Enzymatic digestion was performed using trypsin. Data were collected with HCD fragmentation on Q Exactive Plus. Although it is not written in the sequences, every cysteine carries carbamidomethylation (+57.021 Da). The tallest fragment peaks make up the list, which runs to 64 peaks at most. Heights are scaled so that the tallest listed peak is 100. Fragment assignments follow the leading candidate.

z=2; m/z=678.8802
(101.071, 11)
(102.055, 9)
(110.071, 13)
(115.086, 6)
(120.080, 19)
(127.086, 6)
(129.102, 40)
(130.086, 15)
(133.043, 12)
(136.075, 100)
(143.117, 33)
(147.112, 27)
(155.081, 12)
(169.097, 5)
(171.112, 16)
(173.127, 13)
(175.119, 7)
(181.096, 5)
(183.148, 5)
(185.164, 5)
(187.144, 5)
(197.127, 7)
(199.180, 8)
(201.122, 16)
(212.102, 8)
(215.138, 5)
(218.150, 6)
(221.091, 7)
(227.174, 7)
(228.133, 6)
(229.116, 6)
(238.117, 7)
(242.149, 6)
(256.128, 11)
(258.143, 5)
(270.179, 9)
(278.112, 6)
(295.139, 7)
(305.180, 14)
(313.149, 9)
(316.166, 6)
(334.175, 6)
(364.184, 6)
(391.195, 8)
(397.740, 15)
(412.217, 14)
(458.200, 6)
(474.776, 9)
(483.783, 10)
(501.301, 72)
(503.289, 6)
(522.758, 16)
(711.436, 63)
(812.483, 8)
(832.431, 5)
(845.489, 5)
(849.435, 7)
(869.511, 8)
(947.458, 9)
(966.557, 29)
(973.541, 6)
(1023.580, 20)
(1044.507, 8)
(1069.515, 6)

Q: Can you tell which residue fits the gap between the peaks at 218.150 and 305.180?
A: That is a gap of 87.030, so it matches serine (S) (residue mass 87.032).

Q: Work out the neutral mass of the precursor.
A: The calculation (m/z − 1.00728) × 2 returns 1355.746 Da.

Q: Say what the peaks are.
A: 147.112 y1; 218.150 y2; 305.180 y3; 501.301 y5; 711.436 y7; 812.483 y8; 869.511 y9; 966.557 y10; 483.783 y10²⁺; 1023.580 y11; 171.112 b2; 334.175 b3; 391.195 b4; 129.102 y1-H2O; 130.086 y1-NH3; 201.122 y2-NH3; 397.740 y8-H2O²⁺; 474.776 y10-H2O²⁺; 503.289 y11-H2O²⁺; 316.166 b3-H2O; 143.117 a2; 127.086 internal GP-CO; 155.081 internal GP; 197.127 internal PV; 212.102 internal GPG; 221.091 internal YG; 238.117 internal PGT-H2O; 256.128 internal PGT; 258.143 internal VSA; 313.149 internal GPGT; 136.075 Imm-Y

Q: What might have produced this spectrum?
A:
1. GIYGPGTPIPVSAK (prob. 99%)